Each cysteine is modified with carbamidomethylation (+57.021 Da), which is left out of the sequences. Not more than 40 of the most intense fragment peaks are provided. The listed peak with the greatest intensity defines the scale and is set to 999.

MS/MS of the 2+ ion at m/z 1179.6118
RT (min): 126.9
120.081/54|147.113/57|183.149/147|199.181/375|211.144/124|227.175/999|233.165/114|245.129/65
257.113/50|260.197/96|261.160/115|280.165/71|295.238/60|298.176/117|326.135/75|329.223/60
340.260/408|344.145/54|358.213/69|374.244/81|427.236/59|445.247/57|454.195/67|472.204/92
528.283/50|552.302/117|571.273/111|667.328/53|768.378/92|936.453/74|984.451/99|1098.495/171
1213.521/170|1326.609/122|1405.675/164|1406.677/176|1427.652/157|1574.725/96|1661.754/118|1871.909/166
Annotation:
m/z 147.113: y1
m/z 260.197: y2
m/z 552.302: y4
m/z 667.328: y5
m/z 768.378: y6
m/z 984.451: y8
m/z 1098.495: y9
m/z 1213.521: y10
m/z 1326.609: y11
m/z 1427.652: y12
m/z 1574.725: y13
m/z 1661.754: y14
m/z 936.453: y16++
m/z 227.175: b2
m/z 340.260: b3
m/z 199.181: a2
m/z 183.149: internal-PL-CO
m/z 211.144: internal-PL
m/z 233.165: internal-IF-CO
m/z 245.129: internal-FP
m/z 261.160: internal-IF
m/z 280.165: internal-PLS-H2O
m/z 298.176: internal-PLS
m/z 358.213: internal-IFP
m/z 374.244: internal-IIF
m/z 445.247: internal-FPLS
m/z 120.081: imm F
Candidate peptides:
1. LIIFPLSFTLDNSETDYELK (prob. 0.99)
PTMs: none; Elemental formula: C110H168N22O35; Cleavages seen: 15 of 19; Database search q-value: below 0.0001; Taxon: Helicobacter cinaedi; Neutral mass: 2357.209 Da

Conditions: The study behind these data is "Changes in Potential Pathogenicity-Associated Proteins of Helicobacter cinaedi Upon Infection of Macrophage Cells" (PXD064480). Organism(s): Helicobacter cinaedi CCUG 18818 = ATCC BAA-847. Recorded for this sample: strain: ATCC BAA-847. The peptides result from digestion with trypsin. Instrument: Q Exactive HF.